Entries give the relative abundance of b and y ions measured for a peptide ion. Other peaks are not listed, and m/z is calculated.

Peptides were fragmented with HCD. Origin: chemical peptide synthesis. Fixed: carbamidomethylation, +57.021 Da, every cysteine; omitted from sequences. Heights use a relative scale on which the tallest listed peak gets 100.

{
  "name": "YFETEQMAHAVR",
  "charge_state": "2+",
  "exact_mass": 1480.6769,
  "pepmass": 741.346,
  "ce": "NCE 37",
  "Mz": [175.119,274.187,311.139,345.224,440.182,482.283,553.320,684.361,812.420,941.462,1042.510,1171.552,1318.621],
  "h": [58,20,57,47,12,41,68,63,84,71,100,99,13],
  "ann": ["y1","y2","b2","y3","b3","y4","y5","y6","y7","y8","y9","y10","y11"]
}

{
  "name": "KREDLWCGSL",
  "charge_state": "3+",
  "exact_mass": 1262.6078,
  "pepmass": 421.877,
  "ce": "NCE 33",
  "Mz": [132.102,219.134,265.140,321.682,414.722,494.737,523.248,529.273,642.357,828.436,1045.488],
  "h": [100,19,4,3,9,11,12,16,19,16,5],
  "ann": ["y1","y2","b4^2","b5^2","b6^2","b7^2","b8^2","b4","b5","b6","b8"]
}

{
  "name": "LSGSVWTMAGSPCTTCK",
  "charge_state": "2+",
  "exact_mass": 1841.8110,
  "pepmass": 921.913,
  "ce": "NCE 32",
  "Mz": [147.113,201.123,258.145,307.143,345.177,408.191,444.245,509.239,630.325,669.269,766.322,853.354,910.376,981.413,1112.453,1213.501,1399.580],
  "h": [6,16,6,18,16,6,16,19,4,6,100,24,61,67,51,56,40],
  "ann": ["y1","b2","b3","y2","b4","y3","b5","y4","b6","y5","y6","y7","y8","y9","y10","y11","y12"]
}

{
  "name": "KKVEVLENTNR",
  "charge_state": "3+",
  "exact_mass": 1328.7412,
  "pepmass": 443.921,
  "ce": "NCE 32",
  "Mz": [129.102,175.119,252.630,257.197,289.162,292.692,349.234,356.266,373.693,390.210,485.308,504.252,584.377,633.295,697.461,746.379,826.503],
  "h": [16,17,2,7,13,5,3,7,2,28,11,90,34,100,11,21,2],
  "ann": ["b2^2","y1","y4^2","b2","y2","b5^2","b6^2","b3","y6^2","y3","b4","y4","b5","y5","b6","y6","b7"]
}

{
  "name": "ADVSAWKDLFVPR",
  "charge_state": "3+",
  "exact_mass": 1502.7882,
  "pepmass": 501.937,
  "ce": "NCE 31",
  "Mz": [175.119,187.071,272.172,286.140,371.240,373.172,437.761,444.209,518.309,530.801,566.319,609.835,631.393,659.369,716.883,746.420,873.410,874.515,986.494,1060.594,1131.631,1218.663],
  "h": [14,27,36,7,23,4,19,2,50,23,35,100,24,43,22,68,10,29,4,8,1,1],
  "ann": ["y1","b2","y2","b3","y3","b4","y7^2","b5","y4","y8^2","y9^2","y10^2","y5","y11^2","y12^2","y6","b8","y7","b9","y8","y9","y10"]
}

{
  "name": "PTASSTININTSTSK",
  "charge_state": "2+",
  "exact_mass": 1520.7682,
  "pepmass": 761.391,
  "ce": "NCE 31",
  "Mz": [147.113,199.108,234.145,270.145,335.193,357.177,422.225,444.209,523.272,545.257,583.307,626.823,637.315,658.341,662.341,712.865,750.399,772.384,864.442,885.468,977.526,999.511,1078.574,1165.606,1252.638,1288.638,1323.675,1424.723],
  "h": [13,86,20,50,18,48,28,14,28,12,5,4,74,9,2,5,33,12,100,11,53,4,49,57,65,3,80,33],
  "ann": ["y1","b2","y2","b3","y3","b4","y4","b5","y5","b6","y11^2","y12^2","y6","b7","y13^2","y14^2","y7","b8","y8","b9","y9","b10","y10","y11","y12","b13","y13","y14"]
}

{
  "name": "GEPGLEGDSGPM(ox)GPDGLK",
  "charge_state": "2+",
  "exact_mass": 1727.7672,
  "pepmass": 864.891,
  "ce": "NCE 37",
  "Mz": [147.113,187.071,260.197,284.124,317.218,341.146,432.245,444.218,454.230,529.298,583.272,586.320,638.280,723.332,733.355,771.859,830.408,887.429,974.461,1089.488,1146.510,1275.552,1388.636,1445.658],
  "h": [31,15,8,8,57,17,9,3,26,51,5,100,7,2,6,24,27,34,48,12,54,27,3,15],
  "ann": ["y1","b2","y2","b3","y3","b4","y4","y9^2","b5","y5","b6","y6","y13^2","y15^2","y7","y16^2","y8","y9","y10","y11","y12","y13","y14","y15"]
}

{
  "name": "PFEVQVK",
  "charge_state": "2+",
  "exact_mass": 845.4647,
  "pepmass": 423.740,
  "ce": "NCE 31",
  "Mz": [147.113,245.128,246.181,374.171,374.240,375.213,473.239,473.308,601.298,602.351,700.366,749.419],
  "h": [22,25,17,21,13,1,11,26,11,70,2,100],
  "ann": ["y1","b2","y2","b3","y3","y6^2","b4","y4","b5","y5","b6","y6"]
}